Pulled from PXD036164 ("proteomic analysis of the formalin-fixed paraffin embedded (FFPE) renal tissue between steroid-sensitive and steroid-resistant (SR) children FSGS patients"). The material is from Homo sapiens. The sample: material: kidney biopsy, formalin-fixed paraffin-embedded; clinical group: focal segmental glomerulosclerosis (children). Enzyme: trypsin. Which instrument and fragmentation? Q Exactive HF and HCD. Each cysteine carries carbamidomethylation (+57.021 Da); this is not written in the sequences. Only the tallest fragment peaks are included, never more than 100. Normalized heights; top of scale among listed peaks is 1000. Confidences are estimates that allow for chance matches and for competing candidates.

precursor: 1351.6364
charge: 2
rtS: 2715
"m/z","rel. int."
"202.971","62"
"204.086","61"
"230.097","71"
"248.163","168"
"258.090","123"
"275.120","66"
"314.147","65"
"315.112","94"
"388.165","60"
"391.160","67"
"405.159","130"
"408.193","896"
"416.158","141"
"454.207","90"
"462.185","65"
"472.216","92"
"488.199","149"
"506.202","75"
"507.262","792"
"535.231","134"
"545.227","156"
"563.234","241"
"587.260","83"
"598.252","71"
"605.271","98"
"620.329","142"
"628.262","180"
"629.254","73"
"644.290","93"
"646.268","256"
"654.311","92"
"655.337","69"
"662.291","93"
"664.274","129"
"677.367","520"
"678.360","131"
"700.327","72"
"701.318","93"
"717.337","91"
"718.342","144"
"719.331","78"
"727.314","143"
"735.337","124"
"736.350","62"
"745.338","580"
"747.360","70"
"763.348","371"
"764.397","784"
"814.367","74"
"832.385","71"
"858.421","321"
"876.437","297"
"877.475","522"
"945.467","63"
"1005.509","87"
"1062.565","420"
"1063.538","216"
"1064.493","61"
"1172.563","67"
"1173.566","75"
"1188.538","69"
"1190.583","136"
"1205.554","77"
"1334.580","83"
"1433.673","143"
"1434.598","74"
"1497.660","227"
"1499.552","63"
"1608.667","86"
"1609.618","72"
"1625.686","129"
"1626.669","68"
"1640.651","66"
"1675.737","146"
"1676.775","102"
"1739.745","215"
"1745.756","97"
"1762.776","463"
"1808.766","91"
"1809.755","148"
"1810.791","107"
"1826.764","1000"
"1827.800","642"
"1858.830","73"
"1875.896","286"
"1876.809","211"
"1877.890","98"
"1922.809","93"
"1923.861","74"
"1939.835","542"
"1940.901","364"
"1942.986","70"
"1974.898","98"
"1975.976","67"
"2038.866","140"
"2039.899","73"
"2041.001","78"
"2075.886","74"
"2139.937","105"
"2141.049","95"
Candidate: TGPCFTVISNQM(ox)CQGQLSGIVCTK [0.99]
Mods: oxidation on M12
Error: +9.3 ppm
Explained intensity: 47%
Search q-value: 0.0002
Source protein: Fibrillin-1 (FBN1, P35555)
Location: 183-206
Organism: Homo sapiens
Residues whose order the peaks leave open: T1-C4, S9-Q11, M12-Q14, G15-Q16, G19-I20, T23-K24
Identified fragments: y2 = 248.163, y3 = 408.193, y4 = 507.262, y6 = 677.367, y7 = 764.397, y8 = 877.475, y10 = 1062.565, y13 = 1497.660, b4 = 416.158, b5 = 563.234, b6 = 664.274, b7 = 763.348, b8 = 876.437, b11 = 1205.554, y3-NH3 = 391.160, y7-NH3 = 747.360, b5-H2O = 545.227, b6-H2O = 646.268, b7-H2O = 745.338, b8-H2O = 858.421, b9-H2O = 945.467, b11-NH3 = 1188.538, b12-H2O = 1334.580, b16-NH3 = 1808.766, a4 = 388.165, a5 = 535.231, internal-PC-CO = 230.097, internal-PC = 258.090, internal-QGQ = 314.147, internal-GPC = 315.112, internal-PCF = 405.159, internal-GPCF = 462.185, b16-NH3 isotope = 1809.755